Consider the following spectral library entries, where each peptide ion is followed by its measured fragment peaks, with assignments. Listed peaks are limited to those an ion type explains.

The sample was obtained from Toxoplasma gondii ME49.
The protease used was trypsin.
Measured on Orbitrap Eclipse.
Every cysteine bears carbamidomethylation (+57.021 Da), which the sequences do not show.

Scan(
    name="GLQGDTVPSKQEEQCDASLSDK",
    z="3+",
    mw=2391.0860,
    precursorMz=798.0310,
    peaks=[(129.102,24,"y1-H2O"),(130.086,24,"y1-NH3"),(143.117,27,"a2"),(147.112,20,"y1"),(171.113,11,"b2"),(274.103,9,"GDT internal"),(313.187,14,"PSK internal"),(349.172,15,"y3"),(549.288,11,"y5"),(620.325,9,"y6"),(699.330,10,"PSKQEE internal"),(769.345,15,"y13(2+)"),(852.380,14,"y15-H2O(2+)"),(852.874,16,"y15-NH3(2+)"),(861.388,100,"y15(2+)"),(895.382,14,"y8"),(910.918,8,"y16(2+)"),(1023.440,11,"y9"),(1038.467,7,"y19-H2O(2+)"),(1047.469,31,"y19(2+)"),(1102.976,8,"y20-NH3(2+)"),(1152.487,15,"y10"),(1281.534,14,"y11"),(1392.564,9,"y12-NH3"),(1409.591,10,"y12"),(1721.766,16,"y15")]
)
Certainty: 0.90

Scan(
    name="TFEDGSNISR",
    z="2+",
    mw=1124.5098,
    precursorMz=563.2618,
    peaks=[(86.096,4,"Imm-L/I"),(102.054,2,"Imm-E"),(120.081,12,"Imm-F"),(175.119,9,"y1"),(221.128,100,"a2"),(249.123,25,"b2"),(262.150,6,"y2"),(277.118,4,"FE internal"),(375.237,2,"y3"),(576.314,4,"y5"),(633.330,33,"y6"),(730.345,3,"y7-H2O"),(748.357,46,"y7"),(859.388,10,"y8-H2O"),(877.399,100,"y8")]
)
Certainty: 0.99

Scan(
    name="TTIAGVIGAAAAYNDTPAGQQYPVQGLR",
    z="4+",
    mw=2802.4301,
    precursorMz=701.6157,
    peaks=[(136.075,27,"Imm-Y"),(141.101,4,"PA-CO internal"),(169.096,5,"PA internal"),(175.106,5,"a2"),(175.120,5,"y1"),(185.093,3,"b2-H2O"),(203.101,7,"b2"),(226.118,6,"PAG internal"),(228.133,3,"VQ internal"),(278.112,5,"YN internal"),(298.177,8,"b3-H2O"),(335.206,12,"y6(2+)"),(341.219,4,"IAGV internal"),(345.222,8,"y3"),(354.177,12,"PAGQ internal"),(426.232,5,"b5-H2O"),(473.282,9,"y4"),(482.238,8,"PAGQQ internal"),(525.302,8,"b6-H2O"),(543.314,7,"b6"),(572.353,6,"y5"),(638.390,4,"b7-H2O"),(648.838,4,"y12-NH3(2+)"),(649.342,5,"y12-NH3(2+) 13C"),(657.353,24,"y12(2+)"),(669.404,100,"y6"),(713.419,5,"b8"),(766.447,5,"b9-H2O"),(784.453,8,"b9"),(832.465,34,"y7"),(837.487,5,"b10-H2O"),(855.490,6,"b10"),(926.534,5,"b11"),(960.522,20,"y8"),(1145.601,15,"y10"),(1216.642,5,"y11"),(1313.699,22,"y12")]
)
Certainty: 0.99

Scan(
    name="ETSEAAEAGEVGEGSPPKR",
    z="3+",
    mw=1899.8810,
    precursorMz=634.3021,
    peaks=[(175.119,54,"y1"),(203.102,8,"a2"),(213.087,17,"b2-H2O"),(231.097,9,"b2"),(254.113,8,"EAA-H2O internal"),(258.109,17,"EAG internal"),(272.123,13,"EAA internal"),(288.120,18,"SEA internal"),(300.118,11,"b3-H2O"),(429.163,14,"b4-H2O"),(463.757,9,"y9(2+)"),(497.319,38,"y4"),(500.200,12,"b5-H2O"),(556.786,18,"y11(2+)"),(592.307,21,"y12(2+)"),(641.376,38,"y6"),(692.345,18,"y14(2+)"),(727.870,17,"y15(2+)"),(770.415,16,"y7"),(827.438,100,"y8"),(835.907,11,"y17(2+)"),(926.503,43,"y9"),(1112.580,30,"y11"),(1183.597,17,"y12")]
)
Certainty: 0.99